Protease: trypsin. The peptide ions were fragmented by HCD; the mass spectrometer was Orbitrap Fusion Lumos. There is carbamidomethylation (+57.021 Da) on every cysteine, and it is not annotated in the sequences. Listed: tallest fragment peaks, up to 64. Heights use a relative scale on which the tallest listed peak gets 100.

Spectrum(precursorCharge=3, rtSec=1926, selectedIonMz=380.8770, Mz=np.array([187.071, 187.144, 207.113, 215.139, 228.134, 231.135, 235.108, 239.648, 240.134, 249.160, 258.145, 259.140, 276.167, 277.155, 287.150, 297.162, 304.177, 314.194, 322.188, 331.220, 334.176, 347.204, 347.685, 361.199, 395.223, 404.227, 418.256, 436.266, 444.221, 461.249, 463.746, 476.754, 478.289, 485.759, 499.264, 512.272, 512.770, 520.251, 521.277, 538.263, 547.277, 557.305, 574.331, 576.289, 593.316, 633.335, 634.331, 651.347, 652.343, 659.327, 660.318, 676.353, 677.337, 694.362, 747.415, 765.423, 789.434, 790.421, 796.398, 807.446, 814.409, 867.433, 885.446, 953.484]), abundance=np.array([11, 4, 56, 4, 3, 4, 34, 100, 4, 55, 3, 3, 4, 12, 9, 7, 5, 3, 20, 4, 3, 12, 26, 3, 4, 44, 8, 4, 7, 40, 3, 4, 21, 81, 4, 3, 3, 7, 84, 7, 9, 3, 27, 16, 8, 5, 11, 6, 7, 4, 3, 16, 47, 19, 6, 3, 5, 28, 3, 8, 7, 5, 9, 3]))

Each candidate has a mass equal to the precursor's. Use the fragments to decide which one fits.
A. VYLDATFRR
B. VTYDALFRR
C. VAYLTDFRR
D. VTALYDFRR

Option: C; peptide: VAYLTDFRR.

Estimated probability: 99%
What each peak is:
- 187.14: internal-LT-CO
- 207.11: internal-AY-CO
- 215.14: internal-LT
- 231.14: y3-NH3++
- 235.11: internal-AY
- 239.65: y3++
- 249.16: internal-YL-CO
- 277.16: internal-YL
- 297.16: y4++
- 304.18: internal-FR
- 314.19: y2-NH3
- 331.22: y2
- 334.18: b3
- 347.69: y5++
- 395.22: y6-H2O++
- 404.23: y6++
- 476.75: y7-H2O++
- 478.29: y3
- 485.76: y7++
- 512.27: y8-H2O++
- 512.77: y8-NH3++
- 520.25: internal-TDFR
- 521.28: y8++
- 576.29: y4-NH3
- 593.32: y4
- 676.35: y5-H2O
- 677.34: y5-NH3
- 694.36: y5
- 789.43: y6-H2O
- 790.42: y6-NH3
- 807.45: y6
- 953.48: y7-NH3